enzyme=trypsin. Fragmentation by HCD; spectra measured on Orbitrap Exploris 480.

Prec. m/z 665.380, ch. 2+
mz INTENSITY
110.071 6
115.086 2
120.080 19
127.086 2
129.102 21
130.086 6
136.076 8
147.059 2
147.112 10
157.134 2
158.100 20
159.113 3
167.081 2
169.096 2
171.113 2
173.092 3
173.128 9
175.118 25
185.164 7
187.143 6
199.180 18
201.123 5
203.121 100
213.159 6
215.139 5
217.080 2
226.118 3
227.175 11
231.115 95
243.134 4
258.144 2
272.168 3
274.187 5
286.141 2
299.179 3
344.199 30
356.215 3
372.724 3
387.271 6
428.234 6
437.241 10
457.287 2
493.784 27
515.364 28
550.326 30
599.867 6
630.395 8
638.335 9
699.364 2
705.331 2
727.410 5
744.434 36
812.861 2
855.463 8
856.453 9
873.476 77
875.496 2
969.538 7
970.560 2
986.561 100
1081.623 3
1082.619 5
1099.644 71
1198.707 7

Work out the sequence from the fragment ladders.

Precursor m/z 665.380, charge 2+, neutral mass 1328.745 Da.

The y ions, taken from the C-terminus, build up from water plus a proton (19.018):
y1 175.118: +156.100 = R
y2 274.187: +99.069 = V
y3 387.271: +113.084 = L/I
y4 515.364: +128.093 = K
y5 630.395: +115.031 = D
y6 744.434: +114.039 = N
y7 873.476: +129.042 = E
y8 986.561: +113.085 = L/I
y9 1099.644: +113.083 = L/I
y10 1198.707: +99.063 = V
What is left from the last y ion to MH+: 131.05 = M

b ladder as read from the N-terminus, with a proton (1.007) as the base:
b2 231.115: +230.108 = possibly E + T, or M + V (order not shown)
b3 344.199: +113.084 = L/I
b4 457.287: +113.088 = L/I

The peptide comes out as MVILENDKLVR, calculated mass 1328.749 Da. The ladders do not distinguish L from I.

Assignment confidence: 0.99
Fragment ions: {"175.118": "y1+", "274.187": "y2+", "387.271": "y3+", "515.364": "y4+", "630.395": "y5+", "744.434": "y6+", "372.724": "y6++", "873.476": "y7+", "437.241": "y7++", "986.561": "y8+", "493.784": "y8++", "1099.644": "y9+", "550.326": "y9++", "1198.707": "y10+", "231.115": "b2+", "344.199": "b3+", "457.287": "b4+", "727.410": "y6-NH3+", "855.463": "y7-H2O+", "856.453": "y7-NH3+", "428.234": "y7-H2O++", "969.538": "y8-NH3+", "1081.623": "y9-H2O+", "1082.619": "y9-NH3+", "203.121": "a2+", "185.164": "int(VI-CO)", "199.180": "int(IL-CO)", "213.159": "int(VI)", "215.139": "int(LE-CO)", "227.175": "int(IL)", "243.134": "int(LE)", "356.215": "int(ILE)"}